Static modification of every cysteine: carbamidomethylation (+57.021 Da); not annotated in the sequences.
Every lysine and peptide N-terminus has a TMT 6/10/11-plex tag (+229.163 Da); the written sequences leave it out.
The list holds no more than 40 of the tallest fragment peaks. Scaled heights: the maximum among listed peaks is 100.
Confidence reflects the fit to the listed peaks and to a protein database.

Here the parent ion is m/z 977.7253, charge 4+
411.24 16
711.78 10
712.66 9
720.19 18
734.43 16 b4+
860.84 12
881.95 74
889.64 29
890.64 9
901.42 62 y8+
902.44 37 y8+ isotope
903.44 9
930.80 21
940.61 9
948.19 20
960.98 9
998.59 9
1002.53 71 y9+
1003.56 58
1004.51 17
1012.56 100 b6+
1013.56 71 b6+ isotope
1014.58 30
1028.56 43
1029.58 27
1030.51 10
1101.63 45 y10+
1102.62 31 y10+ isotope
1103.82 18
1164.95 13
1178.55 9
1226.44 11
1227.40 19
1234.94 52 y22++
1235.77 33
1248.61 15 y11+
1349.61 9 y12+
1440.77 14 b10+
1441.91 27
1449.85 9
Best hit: YDLLFMPPSFPFGGM[Oxidation]ENPCLTFVTPCLLAGDR
Confidence in the match: likely
Also possible: YDLLFM[Oxidation]PPSFPFGGMENPCLTFVTPCLLAGDR - unlikely
Protein's organism: Homo sapiens
Measured neutral mass: 3906.872 Da

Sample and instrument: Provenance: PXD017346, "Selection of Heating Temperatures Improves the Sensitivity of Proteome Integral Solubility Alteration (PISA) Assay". The biological material was derived from Homo sapiens. Experimental condition: material: cell line lysate. For digestion, trypsin was used. Mass spectrometer: Orbitrap Fusion. Fragmentation method: CID. Fragment tolerance: 0.5 m/z.